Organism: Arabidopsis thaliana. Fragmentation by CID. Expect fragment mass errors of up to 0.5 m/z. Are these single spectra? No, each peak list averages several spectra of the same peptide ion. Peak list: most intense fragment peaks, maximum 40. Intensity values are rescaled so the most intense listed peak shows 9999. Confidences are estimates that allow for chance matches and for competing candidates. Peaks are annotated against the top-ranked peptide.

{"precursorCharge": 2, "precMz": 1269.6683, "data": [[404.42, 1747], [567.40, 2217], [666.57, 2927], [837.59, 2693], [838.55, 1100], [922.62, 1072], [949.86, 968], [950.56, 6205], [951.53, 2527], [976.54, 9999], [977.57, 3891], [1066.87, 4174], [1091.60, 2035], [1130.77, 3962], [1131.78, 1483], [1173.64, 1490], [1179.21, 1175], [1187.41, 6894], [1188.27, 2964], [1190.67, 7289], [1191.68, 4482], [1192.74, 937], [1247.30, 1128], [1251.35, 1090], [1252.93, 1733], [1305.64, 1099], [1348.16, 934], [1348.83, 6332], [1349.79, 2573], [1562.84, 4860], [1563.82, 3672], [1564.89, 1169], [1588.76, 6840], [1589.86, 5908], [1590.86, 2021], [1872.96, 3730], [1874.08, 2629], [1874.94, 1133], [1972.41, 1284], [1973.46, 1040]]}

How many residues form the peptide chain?
A total of 19 residues.

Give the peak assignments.
976.54 → y8
1091.60 → y9
1190.67 → y10
1305.64 → y11
1588.76 → y13
1872.96 → y16
404.42 → b1
567.40 → b2
666.57 → b3
837.59 → b5
950.56 → b6
1348.83 → b9
1562.84 → b11
1066.87 → b16 2+
1130.77 → b17 2+
1187.41 → b18 2+
1173.64 → y10-NH3
922.62 → a6
838.55 → b5 iso1
951.53 → b6 iso1
977.57 → y8 iso1
1191.68 → y10 iso1
1349.79 → b9 iso1
1563.82 → b11 iso1
1589.86 → y13 iso1
1874.08 → y16 iso1

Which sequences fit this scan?
[+304.2054]-VYVGNLPWDVDNGRLEQLF (high)